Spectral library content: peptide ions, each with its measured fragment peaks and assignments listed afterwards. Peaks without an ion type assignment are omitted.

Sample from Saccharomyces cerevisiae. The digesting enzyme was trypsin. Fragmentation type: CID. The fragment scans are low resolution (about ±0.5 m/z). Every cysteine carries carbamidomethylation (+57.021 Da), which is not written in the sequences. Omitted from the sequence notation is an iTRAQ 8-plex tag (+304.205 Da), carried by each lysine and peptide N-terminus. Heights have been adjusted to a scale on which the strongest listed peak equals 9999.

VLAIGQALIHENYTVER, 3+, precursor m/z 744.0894
```
moz=404.2, y=929, id=b1
moz=443.7, y=724, id=b6^2+
moz=479.4, y=9999, id=b7^2+
moz=504.3, y=1091, id=y4
moz=524.4, y=4631, id=y8^2+
moz=535.7, y=882, id=b8^2+
moz=548.3, y=703, id=y14^3+
moz=580.9, y=1681, id=y9^2+
moz=588.3, y=5688, id=b3
moz=589.2, y=832, id=b3 M+1
moz=660.9, y=3545, id=b10^2+
moz=673.3, y=861, id=y11^2+
moz=701.3, y=3515, id=b4
moz=702.2, y=1069, id=b4 M+1
moz=781.2, y=2275, id=y6
moz=782.7, y=925, id=b12^2+
moz=864.2, y=1850, id=b13^2+
moz=886.6, y=688, id=b6
moz=910.3, y=3994, id=y7
moz=911.3, y=2346, id=y7 M+1
moz=914.2, y=1470, id=b14^2+ or y16^2+
moz=955.1, y=1183, id=b15-18^2+
moz=957.4, y=2168, id=b7
moz=1047.3, y=7944, id=y8
moz=1048.4, y=3562, id=y8 M+1
moz=1070.7, y=2907, id=b8
moz=1071.7, y=1308, id=b8 M+1
moz=1160.5, y=2585, id=y9
moz=1161.4, y=1680, id=y9 M+1
moz=1183.7, y=2031, id=b9
moz=1184.7, y=1559, id=b9 M+1
moz=1273.4, y=1138, id=y10
```
ID confidence: near certain